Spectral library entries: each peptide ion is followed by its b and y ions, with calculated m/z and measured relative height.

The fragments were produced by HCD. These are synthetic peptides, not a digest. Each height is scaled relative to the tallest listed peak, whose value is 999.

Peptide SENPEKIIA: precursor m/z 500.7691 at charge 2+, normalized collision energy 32
203.139: 230 y2
217.082: 769 b2
331.125: 130 b3
335.710: 230 y6++
392.732: 80 y7++
444.318: 100 y4
557.220: 110 b5
573.361: 40 y5
670.413: 470 y6
685.315: 220 b6
784.456: 150 y7
798.399: 999 b7
911.483: 70 b8

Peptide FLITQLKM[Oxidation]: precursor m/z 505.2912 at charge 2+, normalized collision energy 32
166.053: 180 y1
261.160: 999 b2
294.148: 549 y2
374.244: 60 b3
375.215: 30 y6++
407.232: 390 y3
535.291: 190 y4
603.350: 20 b5
636.339: 979 y5
749.423: 989 y6
862.507: 140 y7

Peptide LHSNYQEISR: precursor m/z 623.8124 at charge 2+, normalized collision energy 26
175.119: 20 y1
251.150: 749 b2
262.151: 40 y2
338.182: 80 b3
375.235: 30 y3
452.225: 20 b4
504.278: 30 y4
567.270: 769 y9++
632.336: 60 y5
743.347: 10 b6
795.400: 50 y6
872.390: 20 b7
909.442: 160 y7
985.474: 20 b8
996.474: 999 y8

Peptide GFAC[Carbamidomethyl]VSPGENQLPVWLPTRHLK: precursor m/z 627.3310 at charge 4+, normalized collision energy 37
147.113: 80 y1
205.097: 220 b2
260.197: 60 y2
276.134: 110 b3
376.232: 90 y6++
397.256: 40 y3
416.252: 30 y10+++
432.774: 20 y7++
436.165: 50 b4
525.814: 80 y8++
535.233: 50 b5
575.348: 40 y9++
623.875: 360 y10++
654.405: 40 y5
680.417: 50 y11++
751.457: 999 y6
801.467: 20 y13++
864.541: 250 y7
894.499: 20 y15++
905.382: 20 b9
943.026: 30 y16++
986.542: 20 y17++
1050.621: 320 y8
1147.484: 20 b11
1149.689: 60 y9
1246.742: 260 y10
1359.826: 20 y11

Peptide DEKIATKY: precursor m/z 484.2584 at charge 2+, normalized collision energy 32
182.081: 999 y1
245.077: 270 b2
310.176: 559 y2
362.224: 470 y6++
373.172: 280 b3
393.721: 70 b7++
411.224: 330 y3
426.745: 310 y7++
482.261: 789 y4
486.256: 559 b4
557.293: 320 b5
595.345: 729 y5
658.341: 300 b6
723.440: 470 y6
786.436: 220 b7
852.483: 20 y7

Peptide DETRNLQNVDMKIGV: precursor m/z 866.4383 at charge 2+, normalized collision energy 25
288.192: 40 y3
416.287: 60 y4
547.327: 170 y5
593.278: 80 b10++
662.354: 100 y6
722.846: 100 b12++
744.404: 80 y13++
779.388: 999 b13++
807.899: 350 b14++
808.925: 150 y14++
857.411: 360 b7
971.454: 60 b8
1070.522: 150 b9
1185.549: 270 b10
1316.590: 200 b11

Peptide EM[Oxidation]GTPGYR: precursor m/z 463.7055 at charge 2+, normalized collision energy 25
175.119: 20 y1
246.632: 70 y4++
277.085: 40 b2
338.182: 20 y2
395.204: 50 y3
399.184: 10 y7++
435.154: 20 b4
492.257: 999 y4
593.304: 30 y5
650.326: 310 y6

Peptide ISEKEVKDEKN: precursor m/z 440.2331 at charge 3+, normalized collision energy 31
133.061: 40 y1
201.123: 50 b2
261.156: 50 y2
317.164: 40 y5++
366.698: 80 y6++
390.198: 100 y3
465.251: 20 b8++
495.267: 180 y8++
505.225: 100 y4
559.788: 130 y9++
587.304: 40 b5
603.304: 999 y10++
633.320: 80 y5
732.389: 50 y6
861.431: 90 y7
989.526: 40 y8

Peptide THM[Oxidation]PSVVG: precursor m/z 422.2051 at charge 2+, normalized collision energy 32
175.108: 519 y2
239.114: 440 b2
285.621: 170 b5++
335.155: 20 b6++
386.149: 999 b3
570.234: 250 b5
605.296: 200 y6
669.302: 519 b6

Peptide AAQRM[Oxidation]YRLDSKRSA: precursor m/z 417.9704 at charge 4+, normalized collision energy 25
143.081: 20 b2
231.145: 20 y4++
274.661: 999 y5++
333.188: 60 y3
461.283: 10 y4
466.914: 20 y11+++
498.265: 10 b12+++
509.600: 250 y12+++
527.276: 20 b13+++
533.279: 340 y13+++
548.315: 20 y5
561.280: 839 b9++

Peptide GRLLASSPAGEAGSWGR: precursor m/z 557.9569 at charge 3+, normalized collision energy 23
175.119: 10 y1
232.140: 80 y2
253.130: 10 y4++
317.159: 50 y6++
343.203: 40 b7++
381.680: 20 y7++
391.730: 140 b8++
410.191: 50 y8++
418.220: 130 y3
427.248: 130 b9++
440.298: 60 b4
455.759: 140 b10++
494.236: 759 y10++
505.252: 170 y4
511.335: 80 b5
520.280: 390 b11++
537.752: 70 y11++
555.799: 230 b12++
562.273: 999 y5
584.309: 40 b13++
598.367: 110 b6
627.826: 20 b14++
633.310: 649 y6
685.399: 659 b7
762.353: 130 y7
819.374: 450 y8
853.489: 230 b9
890.411: 120 y9
910.510: 120 b10
987.464: 70 y10
1039.553: 80 b11

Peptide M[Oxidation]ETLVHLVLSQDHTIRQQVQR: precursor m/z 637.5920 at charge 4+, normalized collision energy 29
175.119: 83 y1
277.085: 187 b2
364.176: 187 b6++
378.133: 62 b3
389.223: 104 y9+++
420.718: 187 b7++
470.252: 104 b8++
499.262: 83 y12+++
514.802: 62 y8++
526.794: 42 b9++
536.957: 83 y13+++
569.980: 42 y14+++
570.310: 83 b10++
583.331: 583 y9++
590.285: 62 b5
607.674: 104 y15+++
634.339: 21 b11++
640.845: 187 y10++
653.361: 520 y16+++
686.384: 229 y17+++
691.853: 21 b12++
704.874: 166 y11++
724.078: 146 y18+++
727.344: 104 b6
748.390: 791 y12++
757.761: 562 y19+++
800.775: 208 y20+++
804.932: 999 y13++
840.428: 42 b7
854.466: 895 y14++
911.008: 395 y15++
939.497: 42 b8
979.538: 104 y16++